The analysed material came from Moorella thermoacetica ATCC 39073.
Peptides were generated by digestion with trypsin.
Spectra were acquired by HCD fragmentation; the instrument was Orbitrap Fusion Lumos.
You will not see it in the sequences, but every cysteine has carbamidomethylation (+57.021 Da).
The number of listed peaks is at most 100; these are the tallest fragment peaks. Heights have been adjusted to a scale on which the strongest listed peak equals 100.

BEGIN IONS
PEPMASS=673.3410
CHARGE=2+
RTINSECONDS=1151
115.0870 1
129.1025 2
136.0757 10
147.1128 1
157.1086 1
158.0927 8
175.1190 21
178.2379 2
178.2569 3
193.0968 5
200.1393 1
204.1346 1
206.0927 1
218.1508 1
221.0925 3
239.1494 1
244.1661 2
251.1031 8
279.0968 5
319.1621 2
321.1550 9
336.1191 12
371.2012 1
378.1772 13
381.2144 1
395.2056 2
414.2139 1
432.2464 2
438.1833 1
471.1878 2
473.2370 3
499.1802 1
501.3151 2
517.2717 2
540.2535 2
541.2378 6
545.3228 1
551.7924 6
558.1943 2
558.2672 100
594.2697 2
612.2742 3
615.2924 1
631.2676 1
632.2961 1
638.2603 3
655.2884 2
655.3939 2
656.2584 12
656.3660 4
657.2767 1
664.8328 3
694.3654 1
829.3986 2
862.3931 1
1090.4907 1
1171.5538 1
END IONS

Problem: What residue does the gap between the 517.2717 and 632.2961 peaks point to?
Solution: The spacing of 115.0244 matches aspartate (D), whose residue mass is 115.0269.

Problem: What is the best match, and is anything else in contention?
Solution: VRDLTEDEVNR (near certain, 99%)

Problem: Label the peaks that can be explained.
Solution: 157.11 -> y1-H2O | 158.09 -> y1-NH3 | 175.12 -> y1 | 239.15 -> b2-NH3 | 371.20 -> b3 | 517.27 -> y4 | 615.29 -> y10-NH3^2+ | 632.30 -> y5 | 664.83 -> p-NH3^2+ | 829.40 -> b7 | 862.39 -> y7 | 1090.49 -> y9 | 1171.55 -> b10

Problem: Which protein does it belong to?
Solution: Small ribosomal subunit protein uS13 (rpsM, Q2RFS3), residues 45 to 55.

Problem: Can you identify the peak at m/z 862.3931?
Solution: m/z 862.3931: y7, the last 7 residues (TEDEVNR), charge 1+.

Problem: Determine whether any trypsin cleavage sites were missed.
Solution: The peptide has 1, after R2.